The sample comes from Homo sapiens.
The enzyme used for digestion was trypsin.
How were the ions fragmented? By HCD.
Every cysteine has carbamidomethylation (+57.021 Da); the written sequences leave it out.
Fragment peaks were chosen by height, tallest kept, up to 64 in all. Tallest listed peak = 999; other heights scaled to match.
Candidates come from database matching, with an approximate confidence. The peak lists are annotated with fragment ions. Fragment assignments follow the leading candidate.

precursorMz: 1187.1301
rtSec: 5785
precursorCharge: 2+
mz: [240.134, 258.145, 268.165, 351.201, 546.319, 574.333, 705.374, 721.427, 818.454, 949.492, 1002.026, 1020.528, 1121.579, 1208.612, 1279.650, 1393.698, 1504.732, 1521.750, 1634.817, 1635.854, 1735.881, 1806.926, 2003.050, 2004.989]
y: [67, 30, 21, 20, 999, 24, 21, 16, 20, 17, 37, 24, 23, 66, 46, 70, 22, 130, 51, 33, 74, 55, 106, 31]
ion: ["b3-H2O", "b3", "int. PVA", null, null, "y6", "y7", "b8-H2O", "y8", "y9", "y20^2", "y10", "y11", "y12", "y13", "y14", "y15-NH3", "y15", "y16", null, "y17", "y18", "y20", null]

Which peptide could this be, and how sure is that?
GTVLPVATIQNASTAMLMAASVAR (90%)

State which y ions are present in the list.
y6, y7, y8, y9, y10, y11, y12, y13, y14, y15, y16, y17, y18 and y20.

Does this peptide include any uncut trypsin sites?
No missed cleavages.

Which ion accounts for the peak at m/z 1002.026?
For m/z 1002.026, the assignment is y20^2: the last 20 residues (PVATIQNASTAMLMAASVAR), charge 2+.

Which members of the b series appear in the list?
b3.